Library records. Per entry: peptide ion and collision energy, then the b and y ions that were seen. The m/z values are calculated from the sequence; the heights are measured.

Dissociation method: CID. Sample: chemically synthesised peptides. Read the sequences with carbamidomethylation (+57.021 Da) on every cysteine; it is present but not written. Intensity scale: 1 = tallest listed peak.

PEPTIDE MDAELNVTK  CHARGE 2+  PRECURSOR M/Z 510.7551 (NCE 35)
147.113 0.01 (y1); 247.075 0.38 (b2);
248.160 0.17 (y2); 318.112 0.17 (b3);
347.229 0.07 (y3); 352.203 0.03 (y6^2);
387.721 0.06 (y7^2); 445.235 0.06 (y8^2);
447.154 0.23 (b4); 461.272 0.29 (y4);
560.238 0.10 (b5); 574.356 0.58 (y5);
674.281 0.03 (b6); 703.398 0.26 (y6);
773.350 0.10 (b7); 774.436 1.00 (y7);
874.398 0.16 (b8); 889.463 0.43 (y8)

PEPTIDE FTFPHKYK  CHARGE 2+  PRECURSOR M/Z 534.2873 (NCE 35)
249.123 0.15 (b2); 288.169 0.11 (y4^2);
310.176 0.11 (y2); 336.695 0.05 (y5^2);
379.703 0.05 (b6^2); 396.192 0.02 (b3);
410.229 0.40 (y6^2); 438.271 0.08 (y3);
460.753 0.10 (y7^2); 461.235 0.08 (b7^2);
493.245 0.02 (b4); 575.330 0.09 (y4);
630.303 0.07 (b5); 672.383 1.00 (y5);
758.398 0.13 (b6); 819.451 0.44 (y6);
920.499 0.07 (y7); 921.462 0.17 (b7)

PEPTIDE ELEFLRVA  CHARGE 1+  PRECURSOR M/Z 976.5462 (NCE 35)
345.224 0.06 (y3); 372.177 0.03 (b3);
458.309 0.05 (y4); 519.245 0.05 (b4);
605.377 0.81 (y5); 632.329 0.05 (b5);
734.420 0.05 (y6); 788.430 0.89 (b6);
847.504 1.00 (y7); 887.499 0.46 (b7)

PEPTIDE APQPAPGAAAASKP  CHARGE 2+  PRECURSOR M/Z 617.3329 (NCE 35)
244.166 0.02 (y2); 297.156 0.07 (b3);
331.198 0.02 (y3); 385.214 0.07 (y9^2);
394.208 0.02 (b4); 402.235 0.05 (y4);
420.732 0.03 (y10^2); 465.246 0.21 (b5);
469.259 0.03 (y11^2); 473.272 0.03 (y5);
533.288 0.11 (y12^2); 544.309 0.04 (y6);
559.801 0.02 (b13^2); 581.814 0.13 (y13^2);
672.367 0.02 (y8); 690.357 0.04 (b8);
761.394 0.05 (b9); 769.420 0.25 (y9);
832.431 0.10 (b10); 840.457 0.05 (y10);
903.468 0.17 (b11); 937.510 1.00 (y11);
990.500 0.29 (b12); 1065.569 0.05 (y12);
1118.595 0.16 (b13)

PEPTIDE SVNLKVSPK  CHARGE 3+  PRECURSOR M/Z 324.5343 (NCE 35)
187.108 0.09 (b2); 271.668 0.02 (b5^2);
331.198 0.01 (y3); 336.226 0.03 (y6^2);
393.248 1.00 (y7^2); 430.266 0.04 (y4);
442.782 0.11 (y8^2); 558.361 0.01 (y5)

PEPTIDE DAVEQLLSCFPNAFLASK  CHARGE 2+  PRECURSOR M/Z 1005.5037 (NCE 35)
305.182 0.10 (y3); 415.182 0.04 (b4);
418.266 0.17 (y4); 497.771 0.01 (y9^2);
543.241 0.05 (b5); 565.334 0.18 (y5);
577.787 0.01 (y10^2); 621.303 0.01 (y11^2);
636.372 0.07 (y6); 656.325 0.20 (b6);
734.387 0.02 (y13^2); 750.414 0.04 (y7);
769.409 0.51 (b7); 798.416 0.07 (y14^2);
847.467 0.92 (y8); 856.441 0.29 (b8);
862.937 0.14 (y15^2); 912.472 0.05 (y16^2);
947.990 0.05 (y17^2); 994.536 0.55 (y9);
1016.472 0.07 (b9); 1154.566 0.43 (y10);
1163.540 0.32 (b10); 1241.598 1.00 (y11);
1260.593 0.02 (b11); 1354.682 0.26 (y12);
1374.636 0.02 (b12); 1445.673 0.14 (b13);
1467.766 0.08 (y13); 1592.741 0.14 (b14);
1595.825 0.05 (y14); 1705.825 0.12 (b15);
1724.868 0.01 (y15); 1776.863 0.11 (b16);
1863.895 0.02 (b17)

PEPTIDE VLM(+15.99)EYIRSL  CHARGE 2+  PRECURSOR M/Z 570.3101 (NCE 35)
213.160 0.10 (b2); 219.134 0.08 (y2);
360.195 0.08 (b3); 375.235 0.56 (y3);
390.716 0.02 (y6^2); 461.247 0.19 (b7^2);
464.234 1.00 (y7^2); 488.319 0.37 (y4);
489.238 0.20 (b4); 504.763 0.30 (b8^2);
520.776 0.27 (y8^2); 651.382 0.27 (y5);
652.301 0.28 (b5); 765.385 0.28 (b6);
780.425 0.44 (y6); 921.486 0.20 (b7);
927.460 0.52 (y7); 1008.518 0.04 (b8);
1040.544 0.01 (y8)